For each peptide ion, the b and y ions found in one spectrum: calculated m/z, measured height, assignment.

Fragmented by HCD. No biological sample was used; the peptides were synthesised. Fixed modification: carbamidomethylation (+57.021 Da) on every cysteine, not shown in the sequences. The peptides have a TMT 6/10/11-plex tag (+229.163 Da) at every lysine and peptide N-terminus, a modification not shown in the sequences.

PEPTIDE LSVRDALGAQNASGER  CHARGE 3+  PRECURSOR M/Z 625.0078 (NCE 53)
175.119/100% (y1)
181.095/5% (y3²⁺)
304.162/5% (y2)
317.151/2% (y6²⁺)
343.254/48% (b1)
361.183/11% (y3)
400.745/24% (b5²⁺)
430.286/72% (b2)
436.264/8% (b6²⁺)
448.215/15% (y4)
492.806/4% (b7²⁺)
519.252/9% (y5)
521.316/28% (b8²⁺)
529.355/21% (b3)
556.835/7% (b9²⁺)
620.864/6% (b10²⁺)
633.295/7% (y6)
677.886/3% (b11²⁺)
761.354/3% (y7)
800.483/4% (b5)
832.391/3% (y8)
889.412/8% (y9)
1002.496/3% (y10)
1041.625/2% (b8)
1073.533/3% (y11)
1112.662/2% (b9)

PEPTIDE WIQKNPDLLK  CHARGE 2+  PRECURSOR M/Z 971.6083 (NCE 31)
376.276/100% (y1)
416.250/34% (b1)
489.360/27% (y2)
529.334/32% (b2)
602.444/100% (y3)
657.392/22% (b3)
670.890/46% (b7²⁺)
707.445/14% (y8²⁺)
727.432/24% (b8²⁺)
763.987/44% (y9²⁺)
783.974/42% (b9²⁺)
814.524/69% (y5)
928.567/48% (y6)
1014.650/28% (b4)
1128.693/58% (b5)
1285.824/22% (y7)
1340.773/86% (b7)
1413.883/16% (y8)
1453.857/27% (b8)
1526.967/16% (y9)
1566.941/34% (b9)

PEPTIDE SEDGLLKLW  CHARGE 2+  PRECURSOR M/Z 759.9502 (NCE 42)
205.097/2% (y1)
317.202/19% (b1)
318.181/1% (y2)
446.245/20% (b2)
561.272/100% (b3)
601.363/50% (b7²⁺)
618.293/55% (b4)
657.905/10% (b8²⁺)
675.439/32% (y3)
731.377/93% (b5)
788.523/17% (y4)
844.461/63% (b6)
901.607/4% (y5)
958.629/28% (y6)
1073.656/7% (y7)
1202.698/4% (y8)

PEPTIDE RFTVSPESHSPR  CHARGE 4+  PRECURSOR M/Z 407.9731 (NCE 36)
136.589/3% (y2²⁺)
175.119/84% (y1)
248.635/19% (y4²⁺)
272.172/66% (y2)
292.151/7% (y5²⁺)
359.204/100% (y3)
410.748/72% (b5²⁺)
453.240/3% (b10³⁺)
459.274/3% (b6²⁺)
496.263/25% (y4)
523.795/92% (b7²⁺)
567.311/41% (b8²⁺)
583.295/14% (y5)
712.337/6% (y6)
809.390/5% (y7)
1046.583/3% (b7)

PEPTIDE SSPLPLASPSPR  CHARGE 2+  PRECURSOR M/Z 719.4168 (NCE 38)
175.119/25% (y1)
272.172/30% (y2)
317.202/87% (b1)
359.204/2% (y3)
404.234/100% (b2)
456.257/31% (y4)
501.287/5% (b3)
543.289/15% (y5)
614.371/86% (b4)
711.424/4% (b5)
727.410/5% (y7)
824.462/60% (y8)
895.545/20% (b7)
937.547/5% (y9)
982.577/19% (b8)
1034.599/43% (y10)
1121.631/20% (y11)
1166.662/4% (b10)
1263.715/5% (b11)

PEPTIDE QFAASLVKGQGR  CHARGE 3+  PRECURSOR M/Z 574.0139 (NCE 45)
120.081/43% (imm(F))
175.119/54% (y1)
232.140/15% (y2)
358.229/100% (b1)
360.199/5% (y3)
387.743/6% (y5²⁺)
417.220/37% (y4)
437.277/5% (y6²⁺)
493.819/4% (y7²⁺)
505.297/62% (b2)
537.335/8% (y8²⁺)
572.854/8% (y9²⁺)
576.334/65% (b3)
608.372/14% (y10²⁺)
647.371/55% (b4)
652.411/5% (b8²⁺)
681.906/14% (y11²⁺)
734.403/63% (b5)
773.461/9% (b11²⁺)
774.478/22% (y5)
847.488/22% (b6)
873.547/14% (y6)
946.556/18% (b7)
986.631/11% (y7)
1073.663/19% (y8)
1144.700/19% (y9)
1215.737/21% (y10)
1362.806/15% (y11)